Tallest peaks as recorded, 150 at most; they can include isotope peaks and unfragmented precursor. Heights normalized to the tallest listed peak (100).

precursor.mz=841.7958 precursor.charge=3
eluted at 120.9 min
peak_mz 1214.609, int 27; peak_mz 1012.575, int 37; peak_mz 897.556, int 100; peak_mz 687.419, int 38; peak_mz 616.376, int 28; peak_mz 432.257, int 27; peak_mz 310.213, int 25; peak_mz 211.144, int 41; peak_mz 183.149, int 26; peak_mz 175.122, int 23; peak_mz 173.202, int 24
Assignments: 175.122 -> y1, 432.257 -> y4, 616.376 -> y6, 687.419 -> y7, 897.556 -> y9, 1012.575 -> y10, 183.149 -> internal LP-CO, 211.144 -> internal LP, 310.213 -> internal PLV
Leading candidate: LDLPLVVATTTNASDDPIAALAVSR
Confidence: 0.90
Close rivals: nothing close
Mods: none
Elemental formula: C110H187N29O38
Theoretical neutral mass: 2522.3592 Da
Precursor error: +2.5 ppm
Share of listed intensity explained: 87%
Cleavages seen: 6 of 24
Neutral mass: 2522.366 Da
Order not fixed by the main ion series: L1-D15, P17-I18, A20-L21, A22-S24

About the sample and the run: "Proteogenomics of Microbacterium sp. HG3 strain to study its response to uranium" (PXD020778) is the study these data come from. The sample derives from Microbacterium sp. Sample details: strain: HG3. Enzymatic digestion was performed using trypsin. Note that the instrument was Q Exactive HF.